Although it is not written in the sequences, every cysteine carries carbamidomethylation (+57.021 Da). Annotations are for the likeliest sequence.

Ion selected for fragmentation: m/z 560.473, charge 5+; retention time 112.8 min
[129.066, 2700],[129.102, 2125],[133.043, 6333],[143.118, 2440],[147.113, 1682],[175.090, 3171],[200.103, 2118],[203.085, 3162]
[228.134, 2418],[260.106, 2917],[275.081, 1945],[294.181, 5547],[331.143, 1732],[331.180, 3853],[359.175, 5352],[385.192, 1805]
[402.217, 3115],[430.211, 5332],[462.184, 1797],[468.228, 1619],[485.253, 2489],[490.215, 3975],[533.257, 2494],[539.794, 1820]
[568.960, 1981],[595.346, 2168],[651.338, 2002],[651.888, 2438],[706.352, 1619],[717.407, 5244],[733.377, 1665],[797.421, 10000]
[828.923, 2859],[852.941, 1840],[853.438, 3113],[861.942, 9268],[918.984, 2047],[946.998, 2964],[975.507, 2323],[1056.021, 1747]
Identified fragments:
  147.11 y1
  294.18 y2
  595.35 y10²⁺
  651.89 y11²⁺
  717.41 y12²⁺
  797.42 y13²⁺
  861.94 y14²⁺
  947.00 y16²⁺
  975.51 y17²⁺
  203.09 b2
  260.11 b3
  359.18 b4
  490.22 b5
  129.10 y1-H2O
  852.94 y14-H2O²⁺
  853.44 y14-NH3²⁺
  175.09 a2
  331.18 a4
  129.07 int. AG
  200.10 int. AQ
  228.13 int. LN
  275.08 int. CGG
  331.14 int. MAQ
  430.21 int. VMAQ
  133.04 imm. C(cam)
Possible sequences:
1. MAGVMAQCGGLECMLNRLAGIRDFK (0.99)
Chemical formula: C116H196N36O34S5; Monoisotopic mass: 2797.3318 Da; Bond coverage: 13 of 24; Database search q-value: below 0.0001; Precursor neutral mass: 2797.329 Da

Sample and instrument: The digestion used trypsin. The spectra come from Orbitrap Exploris 480, and fragmentation was by HCD.